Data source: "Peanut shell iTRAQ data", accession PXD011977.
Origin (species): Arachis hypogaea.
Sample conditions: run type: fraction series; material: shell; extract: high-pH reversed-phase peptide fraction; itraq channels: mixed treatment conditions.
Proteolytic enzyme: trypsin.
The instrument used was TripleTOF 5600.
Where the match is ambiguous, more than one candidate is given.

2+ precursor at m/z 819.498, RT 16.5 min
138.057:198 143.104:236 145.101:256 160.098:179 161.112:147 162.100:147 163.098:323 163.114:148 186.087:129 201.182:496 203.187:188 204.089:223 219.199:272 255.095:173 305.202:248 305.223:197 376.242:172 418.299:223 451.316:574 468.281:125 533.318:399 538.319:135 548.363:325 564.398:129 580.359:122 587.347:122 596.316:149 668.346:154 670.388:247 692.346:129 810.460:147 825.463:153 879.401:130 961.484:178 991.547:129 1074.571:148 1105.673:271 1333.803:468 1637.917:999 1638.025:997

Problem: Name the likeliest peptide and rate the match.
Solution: (+304.21)-LDHYQILK(+304.21) 0.95

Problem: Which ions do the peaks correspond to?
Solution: 451.32 = y1, 564.40 = y2, 1105.67 = y6, 418.30 = b1, 533.32 = b2, 670.39 = b3, 1074.57 = b6

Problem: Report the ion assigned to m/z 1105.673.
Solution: m/z 1105.673 is due to y6, that is, the last 6 residues (HYQILK), charge 1+.

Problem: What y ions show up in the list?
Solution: y1, y2 and y6.

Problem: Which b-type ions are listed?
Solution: b1, b2, b3 and b6.

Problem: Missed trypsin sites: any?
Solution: None were missed.